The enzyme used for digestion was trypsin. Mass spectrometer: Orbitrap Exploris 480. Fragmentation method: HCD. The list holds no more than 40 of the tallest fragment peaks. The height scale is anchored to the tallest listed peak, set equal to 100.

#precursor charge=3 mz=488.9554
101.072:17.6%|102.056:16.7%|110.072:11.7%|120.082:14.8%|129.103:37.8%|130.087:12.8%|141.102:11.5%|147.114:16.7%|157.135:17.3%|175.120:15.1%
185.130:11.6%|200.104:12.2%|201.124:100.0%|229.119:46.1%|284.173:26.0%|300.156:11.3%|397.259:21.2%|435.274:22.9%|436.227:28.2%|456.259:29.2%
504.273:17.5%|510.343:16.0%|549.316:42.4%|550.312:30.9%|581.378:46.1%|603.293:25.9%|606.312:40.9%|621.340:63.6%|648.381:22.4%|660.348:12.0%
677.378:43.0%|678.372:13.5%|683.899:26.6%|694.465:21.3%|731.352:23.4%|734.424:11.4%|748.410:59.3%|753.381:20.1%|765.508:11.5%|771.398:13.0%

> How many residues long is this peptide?
The peptide is 13 residues long.

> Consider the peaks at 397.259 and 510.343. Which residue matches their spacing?
The distance between the peaks is 113.084, which fits the residue mass of leucine or isoleucine (L/I), 113.084.

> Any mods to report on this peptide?
No reportable modification.

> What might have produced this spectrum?
EKAIEEALALLHK
Probability: 99%

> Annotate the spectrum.
a1+	102.056
immonium H	110.072
y1-H2O+	129.103
y1-NH3+	130.087
y1+	147.114
y2+	284.173
y3+	397.259
int(ALLH)	435.274
y4+	510.343
y5+	581.378
y6+	694.465
b7-H2O+	753.381
y7+	765.508
b7+	771.398

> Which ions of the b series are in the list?
b7.

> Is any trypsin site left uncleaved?
1: after K2.

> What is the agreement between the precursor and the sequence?
The theoretical m/z is 488.9522, which gives an error of +6.5 ppm.

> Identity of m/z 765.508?
The signal at m/z 765.508 is annotated y7+: the last 7 residues (ALALLHK), charge 1+.